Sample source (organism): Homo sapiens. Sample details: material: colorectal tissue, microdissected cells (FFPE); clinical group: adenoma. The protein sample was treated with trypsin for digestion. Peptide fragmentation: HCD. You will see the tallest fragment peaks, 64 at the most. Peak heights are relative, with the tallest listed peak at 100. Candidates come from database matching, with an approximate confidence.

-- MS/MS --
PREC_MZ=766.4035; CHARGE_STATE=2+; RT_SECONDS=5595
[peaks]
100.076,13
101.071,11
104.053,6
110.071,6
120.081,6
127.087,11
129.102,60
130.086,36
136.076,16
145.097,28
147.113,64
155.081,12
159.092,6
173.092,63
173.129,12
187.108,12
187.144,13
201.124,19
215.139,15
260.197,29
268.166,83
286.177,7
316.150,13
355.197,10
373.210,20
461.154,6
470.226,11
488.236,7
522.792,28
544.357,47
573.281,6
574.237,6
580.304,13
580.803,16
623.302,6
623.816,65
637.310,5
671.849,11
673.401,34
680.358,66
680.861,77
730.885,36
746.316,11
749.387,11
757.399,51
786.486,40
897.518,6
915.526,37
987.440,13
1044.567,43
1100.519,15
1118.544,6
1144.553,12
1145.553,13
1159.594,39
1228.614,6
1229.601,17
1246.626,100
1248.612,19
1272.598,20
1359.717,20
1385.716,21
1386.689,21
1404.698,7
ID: ATISDEEIERQLK 0.99
Calculated monoisotopic mass: 1530.7890 Da
Matched intensity: 86%
Backbone bonds with an ion: 12 of 12
Residues the ladder does not order: none
Marked peaks: [(101.071, "imm Q"), (129.102, "y1-H2O"), (130.086, "y1-NH3"), (145.097, "a2"), (147.113, "y1"), (155.081, "b2-H2O"), (173.092, "b2"), (173.129, "IS-CO internal"), (187.144, "TI-CO internal"), (201.124, "IS internal"), (215.139, "TI internal"), (260.197, "y2"), (268.166, "b3-H2O"), (286.177, "b3"), (316.150, "ISD internal"), (355.197, "b4-H2O"), (373.210, "b4"), (461.154, "SDEE internal"), (470.226, "b5-H2O"), (488.236, "b5"), (522.792, "y8++"), (544.357, "y4"), (580.304, "y9++"), (580.803, "y9++ iso1"), (623.816, "y10++"), (671.849, "y11-NH3++"), (673.401, "y5"), (680.358, "y11++"), (680.861, "y11++ iso1"), (730.885, "y12++"), (746.316, "b7"), (757.399, "prec-H2O++"), (786.486, "y6"), (897.518, "y7-H2O"), (915.526, "y7"), (1044.567, "y8"), (1144.553, "b10"), (1145.553, "b10 iso1"), (1159.594, "y9"), (1228.614, "y10-H2O"), (1229.601, "y10-NH3"), (1246.626, "y10"), (1272.598, "b11"), (1359.717, "y11")]